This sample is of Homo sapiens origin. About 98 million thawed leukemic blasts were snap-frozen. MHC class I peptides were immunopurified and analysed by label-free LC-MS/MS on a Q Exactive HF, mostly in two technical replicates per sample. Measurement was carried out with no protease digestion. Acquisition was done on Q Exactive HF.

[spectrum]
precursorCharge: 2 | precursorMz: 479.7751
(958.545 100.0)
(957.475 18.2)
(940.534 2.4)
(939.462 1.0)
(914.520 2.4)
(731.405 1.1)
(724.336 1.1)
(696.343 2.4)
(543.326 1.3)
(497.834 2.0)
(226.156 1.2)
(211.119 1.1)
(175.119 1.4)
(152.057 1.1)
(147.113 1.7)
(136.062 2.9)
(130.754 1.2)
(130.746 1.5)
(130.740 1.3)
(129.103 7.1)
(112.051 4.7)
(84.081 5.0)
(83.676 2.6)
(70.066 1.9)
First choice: ARTSPVTAR, probability 0.90
Calculated monoisotopic mass: 957.5356 Da | Precursor mass error: +0.1 ppm | Share of listed intensity explained: 64% | Cleavages seen: 3 of 8 | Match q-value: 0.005 | Protein's organism: Homo sapiens | Observed mass: 957.536 Da | Order not shown by the fragments: A1-R2, T3-S4, P5-A8
Fragment assignments: imm P at 70.066, y1 at 175.119, b2-NH3 at 211.119, y5 at 543.326, y7 at 731.405, parent at 958.545